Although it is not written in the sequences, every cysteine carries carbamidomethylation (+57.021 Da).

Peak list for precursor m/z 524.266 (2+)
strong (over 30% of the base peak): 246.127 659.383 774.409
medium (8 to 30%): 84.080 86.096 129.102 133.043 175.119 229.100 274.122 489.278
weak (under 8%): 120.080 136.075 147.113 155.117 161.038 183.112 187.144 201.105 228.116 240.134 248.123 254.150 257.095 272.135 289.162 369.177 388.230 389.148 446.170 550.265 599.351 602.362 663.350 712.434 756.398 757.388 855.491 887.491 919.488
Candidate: CIDGITVNR (almost certain)
PTMs: only the fixed ones | Monoisotopic mass: 1046.5179 Da | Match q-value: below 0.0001
Assigned peaks:
86.096	immonium L/I
133.043	a1+
175.119	y1+
246.127	a2+
272.135	y2-NH3+
274.122	b2+
289.162	y2+
388.230	y3+
389.148	b3+
446.170	b4+
489.278	y4+
602.362	y5+
659.383	y6+
756.398	y7-H2O+
757.388	y7-NH3+
774.409	y7+
887.491	y8+

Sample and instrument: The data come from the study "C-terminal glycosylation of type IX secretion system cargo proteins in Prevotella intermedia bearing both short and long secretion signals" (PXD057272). Sample source (organism): Prevotella intermedia ATCC 25611 = DSM 20706. Sample conditions: strain: ATCC 25611; medium: brain-heart infusion and tryptic soy broth with hemin, vitamin K and cysteine; time: 24 h growth. Cleaved with trypsin. Which instrument? Orbitrap Fusion Lumos.